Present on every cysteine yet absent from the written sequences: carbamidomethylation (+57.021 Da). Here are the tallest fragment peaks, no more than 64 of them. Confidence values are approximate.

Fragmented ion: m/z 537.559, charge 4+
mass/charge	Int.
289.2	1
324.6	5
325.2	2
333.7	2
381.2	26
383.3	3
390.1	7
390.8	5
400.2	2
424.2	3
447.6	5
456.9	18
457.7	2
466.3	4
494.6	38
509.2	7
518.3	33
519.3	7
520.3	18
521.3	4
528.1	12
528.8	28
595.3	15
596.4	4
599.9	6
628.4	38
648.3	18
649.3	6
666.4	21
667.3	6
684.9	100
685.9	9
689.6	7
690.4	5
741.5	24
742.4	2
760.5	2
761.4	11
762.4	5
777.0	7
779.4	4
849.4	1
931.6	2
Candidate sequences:
1. IR(+6)EDFK(+4)NWVGILATNTQK(+4) - confident
Calculated mass: 2146.2082 Da
Bonds covered: 6 of 17
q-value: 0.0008
Protein match: Interferon-induced GTP-binding protein Mx2 (MX2, P20592)
Protein positions: 454-471
Order not shown by the fragments: I1-D4, F5-V9, T14-K18
Annotated peaks: 333.7 is y6(2+); 456.9 is b11(3+); 466.3 is y9-H2O(2+); 494.6 is y13(3+) or b12(3+); 518.3 is b13(3+); 520.3 is b4; 521.3 is b4 13C; 595.3 is y5; 596.4 is y5 13C; 599.9 is b9(2+); 628.4 is b10(2+); 648.3 is y6-H2O; 666.4 is y6; 684.9 is b11(2+); 761.4 is y7-H2O; 777.0 is b13(2+); 779.4 is y7

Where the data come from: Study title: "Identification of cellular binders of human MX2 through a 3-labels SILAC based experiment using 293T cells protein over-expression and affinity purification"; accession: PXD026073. The sample was taken from Homo sapiens. Cleaved with trypsin. The measurements were made on LTQ Orbitrap Velos. Low-resolution MS/MS; allow 0.5 m/z on fragment masses.